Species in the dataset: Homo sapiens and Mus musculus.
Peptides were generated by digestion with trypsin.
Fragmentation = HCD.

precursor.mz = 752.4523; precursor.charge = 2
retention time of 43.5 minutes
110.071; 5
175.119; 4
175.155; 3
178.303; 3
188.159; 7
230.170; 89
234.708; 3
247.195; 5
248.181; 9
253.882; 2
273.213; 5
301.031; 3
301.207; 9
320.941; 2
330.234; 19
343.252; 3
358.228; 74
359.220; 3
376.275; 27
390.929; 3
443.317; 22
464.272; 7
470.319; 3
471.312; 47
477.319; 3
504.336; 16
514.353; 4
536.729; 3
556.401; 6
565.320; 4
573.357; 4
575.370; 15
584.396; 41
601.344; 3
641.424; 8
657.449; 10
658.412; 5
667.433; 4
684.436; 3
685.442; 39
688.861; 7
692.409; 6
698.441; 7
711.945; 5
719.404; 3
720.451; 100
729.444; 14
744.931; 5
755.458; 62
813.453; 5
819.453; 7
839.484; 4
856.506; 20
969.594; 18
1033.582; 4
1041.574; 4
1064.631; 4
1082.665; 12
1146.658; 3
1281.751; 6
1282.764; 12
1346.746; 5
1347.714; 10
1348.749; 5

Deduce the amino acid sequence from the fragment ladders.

The 2+ precursor at m/z 752.4523 corresponds to a neutral mass of 1502.890 Da.

The y ions, taken from the C-terminus, build up from water plus a proton (19.018):
y1 376.275: +357.257 = K(+229.16)
y2 504.336: +128.061 = Q
y3 575.370: +71.034 = A
y5 819.453: +244.083 = tentatively D + E, or M(+15.99) + P, order unknown
y7 1033.582: +214.129 = tentatively L/I + T, order unknown
Gap from the last y ion to MH+: 470.32 = tentatively L/I + Q, after taking off the terminal +229.16, order unknown

Beginning at a proton (1.007), read the b ions from the N-terminus:
b1 358.228: +357.221 = Q with the terminal +229.16
b2 471.312: +113.084 = L/I
b3 584.396: +113.084 = L/I
b4 685.442: +101.046 = T

So far the sequence reads (tmt)-QLLT[244.083 Da]AQK(tmt), with masses in place of the unread parts. Read L as L or I.

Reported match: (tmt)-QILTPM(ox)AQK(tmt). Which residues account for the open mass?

- PM(ox): calculated 244.088, observed 244.083
Calculated mass 1502.890 Da; observed 1502.890 Da.

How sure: near certain
Fragment ions:
ion	m/z
precursor-64^2+	720.451
tag ion	230.170
b1	358.228
y5-64	755.458
b2	471.312
b3	584.396
b4	685.442
y1	376.275
a2	443.317
y6-64	856.506
a1	330.234
y7-64	969.594
y2	504.336
y3	575.370
a4	657.449
y5	819.453
a3	556.401
y4-64	658.412
b8-64	1064.631
b4-18	667.433
y7	1033.582